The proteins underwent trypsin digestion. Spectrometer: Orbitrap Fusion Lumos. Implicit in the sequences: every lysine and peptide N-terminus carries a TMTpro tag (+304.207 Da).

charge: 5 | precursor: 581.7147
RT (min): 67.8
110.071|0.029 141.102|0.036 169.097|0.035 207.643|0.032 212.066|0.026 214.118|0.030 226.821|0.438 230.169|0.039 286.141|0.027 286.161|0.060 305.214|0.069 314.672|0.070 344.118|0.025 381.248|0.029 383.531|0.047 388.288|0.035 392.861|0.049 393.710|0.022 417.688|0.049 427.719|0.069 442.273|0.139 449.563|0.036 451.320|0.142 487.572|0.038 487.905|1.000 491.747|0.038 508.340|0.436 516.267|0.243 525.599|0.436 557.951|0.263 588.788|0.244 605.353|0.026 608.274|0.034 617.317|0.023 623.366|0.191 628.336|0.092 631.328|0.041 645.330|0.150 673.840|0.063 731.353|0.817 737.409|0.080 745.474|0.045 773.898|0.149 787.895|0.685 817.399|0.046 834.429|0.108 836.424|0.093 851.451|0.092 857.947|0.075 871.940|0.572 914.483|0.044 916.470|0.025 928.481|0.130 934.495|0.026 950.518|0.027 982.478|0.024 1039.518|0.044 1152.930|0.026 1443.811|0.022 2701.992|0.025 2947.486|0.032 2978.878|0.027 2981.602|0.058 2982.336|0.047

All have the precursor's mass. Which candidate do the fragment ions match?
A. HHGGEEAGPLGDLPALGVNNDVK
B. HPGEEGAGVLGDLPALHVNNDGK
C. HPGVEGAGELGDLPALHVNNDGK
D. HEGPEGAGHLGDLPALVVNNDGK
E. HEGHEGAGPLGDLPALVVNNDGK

Option D.

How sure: 99%
Fragment ions:
immonium H: 110.071
internal PA-CO: 141.102
internal PA: 169.097
internal VN: 214.118
internal LGD: 286.141
b2^2: 286.161
whole tag: 305.214
b3^2: 314.672
internal NND: 344.118
internal PALV: 381.248
b9^3: 392.861
b5^2: 427.719
b1: 442.273
b11^3: 449.563
y1: 451.320
b12^3: 487.905
b7^2: 491.747
y2: 508.340
b13^3: 525.599
b14^3: 557.951
b9^2: 588.788
y3-H2O: 605.353
y3: 623.366
b3: 628.336
b10^2: 645.330
b11^2: 673.840
b12^2: 731.353
y4: 737.409
b13^2: 787.895
y5-NH3: 834.429
b14^2: 836.424
y5: 851.451
b15^2: 871.940
b16^2: 928.481
y6: 950.518
b8: 1039.518